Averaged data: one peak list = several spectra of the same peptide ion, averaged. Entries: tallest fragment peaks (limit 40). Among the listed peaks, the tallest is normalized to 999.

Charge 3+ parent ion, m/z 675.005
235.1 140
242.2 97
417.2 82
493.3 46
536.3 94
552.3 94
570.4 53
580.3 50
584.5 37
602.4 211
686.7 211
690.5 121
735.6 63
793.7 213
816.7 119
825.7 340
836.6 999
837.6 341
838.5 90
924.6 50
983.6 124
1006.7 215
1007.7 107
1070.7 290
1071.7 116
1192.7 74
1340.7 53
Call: IFLYDDWSM(+15.99)PHTAAVLK
Reliability: 85%
Also possible: IFLYDDW(+15.99)SMPHTAAVLK (prob. 5%)
PTMs: oxidation on M9
Molecular formula: C95H139N21O26S
Theoretical neutral mass: 2021.9921 Da
Intensity explained: 65%
Backbone bonds with an ion: 6 of 16
Source protein: Auxin-binding protein 1 (ABP1, P13689)
Taxon: Zea mays
Stretches of unproven order: I1-L3, Y4-D5, D6-W7, P10-H11, T12-K17
Fragment annotation (top candidate):
602.4 → y6+
836.6 → y8+
983.6 → y9+
1070.7 → y10+
686.7 → y12++
825.7 → y14++
242.2 → y2-H2O+
584.5 → y6-H2O+
816.7 → y14-H2O++
837.6 → y8+ isotope
1071.7 → y10+ isotope

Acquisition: The sample was sourced from Zea mays. Fragment ions were generated by HCD. Fragment tolerance: 0.5 m/z.